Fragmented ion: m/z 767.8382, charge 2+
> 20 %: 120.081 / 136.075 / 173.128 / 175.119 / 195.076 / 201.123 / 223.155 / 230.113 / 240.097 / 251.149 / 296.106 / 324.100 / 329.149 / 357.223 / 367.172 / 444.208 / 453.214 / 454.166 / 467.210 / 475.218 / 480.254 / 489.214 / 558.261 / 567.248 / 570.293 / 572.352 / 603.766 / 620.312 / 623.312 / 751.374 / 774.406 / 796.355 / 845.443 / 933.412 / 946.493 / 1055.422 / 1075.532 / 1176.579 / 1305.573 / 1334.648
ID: TQHLSNDHIC(+57.02)YF, probability 0.99
Modified residues: carbamidomethylation on C10
Calculated mass: 1533.6671 Da
Precursor error: -3.4 ppm
Matched intensity: 33%
Bond coverage: 6 of 11
From protein: Mitogen-activated protein kinase 1 (MAPK1, P28482)
Residues: 118-129
Interpreted peaks:
m/z 120.081: imm. F
m/z 136.075: imm. Y
m/z 230.113: b2
m/z 329.149: y2
m/z 367.172: b3
m/z 454.166: internal SNDH
m/z 467.210: b8^2
m/z 480.254: b4
m/z 603.766: b10^2
m/z 796.355: b7
m/z 933.412: b8
m/z 1055.422: y8
m/z 1305.573: y10

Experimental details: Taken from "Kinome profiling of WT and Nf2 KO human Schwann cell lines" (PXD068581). The sample was taken from Homo sapiens. Protease: trypsin. Peptides were fragmented with HCD and the spectra were recorded on Q Exactive HF.